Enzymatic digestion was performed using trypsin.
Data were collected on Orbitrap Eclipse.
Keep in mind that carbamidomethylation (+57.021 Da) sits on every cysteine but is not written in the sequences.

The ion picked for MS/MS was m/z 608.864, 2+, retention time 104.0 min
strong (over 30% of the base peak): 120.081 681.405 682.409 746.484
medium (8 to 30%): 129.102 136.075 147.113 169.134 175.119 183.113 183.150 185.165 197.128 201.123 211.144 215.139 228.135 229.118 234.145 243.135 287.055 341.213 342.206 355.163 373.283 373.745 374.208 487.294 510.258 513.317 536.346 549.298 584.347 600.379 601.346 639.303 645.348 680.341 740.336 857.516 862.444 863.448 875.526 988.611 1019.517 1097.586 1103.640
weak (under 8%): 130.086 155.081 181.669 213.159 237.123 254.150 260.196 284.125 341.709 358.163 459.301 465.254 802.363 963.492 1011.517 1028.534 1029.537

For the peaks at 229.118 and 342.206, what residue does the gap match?
Taking the difference yields 113.088, in agreement with leucine or isoleucine (L/I), residue mass 113.084.

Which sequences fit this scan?
- LDIEPIYLLK (0.99)

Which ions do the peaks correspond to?
y6 746.484, a2 201.123, b2 229.118, y7 875.526, imm Y 136.075, y8 988.611, PIYL internal 487.294, y9 1103.640, PIY internal 374.208, b3 342.206, y4 536.346, y6 2+ 373.745, y7-H2O 857.516, y1 147.113, PIYLL internal 600.379, y1-H2O 129.102, y3 373.283, y1-NH3 130.086, y2 260.196, DIE internal 358.163

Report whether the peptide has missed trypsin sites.
No, none.

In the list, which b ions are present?
b2 and b3.

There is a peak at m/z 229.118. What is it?
Ion: b2. m/z: 229.118. Corresponds to the first 2 residues (LD), charge 1+.

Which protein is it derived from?
Magnesium transport protein CorA (corA, O50455), residues 221 to 230.